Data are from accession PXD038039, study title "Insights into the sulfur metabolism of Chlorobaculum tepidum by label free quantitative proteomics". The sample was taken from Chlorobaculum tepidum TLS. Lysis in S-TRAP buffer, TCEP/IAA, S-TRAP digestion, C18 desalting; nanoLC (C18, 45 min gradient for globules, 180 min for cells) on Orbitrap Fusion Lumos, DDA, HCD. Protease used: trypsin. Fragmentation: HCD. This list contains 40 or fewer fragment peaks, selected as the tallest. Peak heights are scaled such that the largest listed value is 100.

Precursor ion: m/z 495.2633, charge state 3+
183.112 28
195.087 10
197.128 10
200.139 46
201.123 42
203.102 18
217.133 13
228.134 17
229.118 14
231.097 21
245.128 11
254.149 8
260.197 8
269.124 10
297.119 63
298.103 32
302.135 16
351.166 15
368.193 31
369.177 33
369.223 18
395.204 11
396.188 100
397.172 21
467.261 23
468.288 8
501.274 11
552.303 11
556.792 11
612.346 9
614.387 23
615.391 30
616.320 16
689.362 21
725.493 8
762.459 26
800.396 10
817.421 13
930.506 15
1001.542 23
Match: DLATLAADTGSVPPR, probability 0.90
Modifications: none; Chemical formula: C63H106N18O23; Monoisotopic mass: 1482.7678 Da; Error: +0.2 ppm; Cleavages seen: 4 of 14; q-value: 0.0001; Order not fixed by the main ion series: D1-L2, A3-T9, G10-S11, P13-R15
Peak identities: 369.22: y3 | 468.29: y4 | 612.35: y6 | 229.12: b2 | 201.12: a2
Likely also present: GPVTEALQHEYLK (3+, m/z 495.60): 254.15: b3 | 260.20: y2 | 552.30: y4 | 689.36: y5 | 817.42: y6 | 930.51: y7 | 1001.54: y8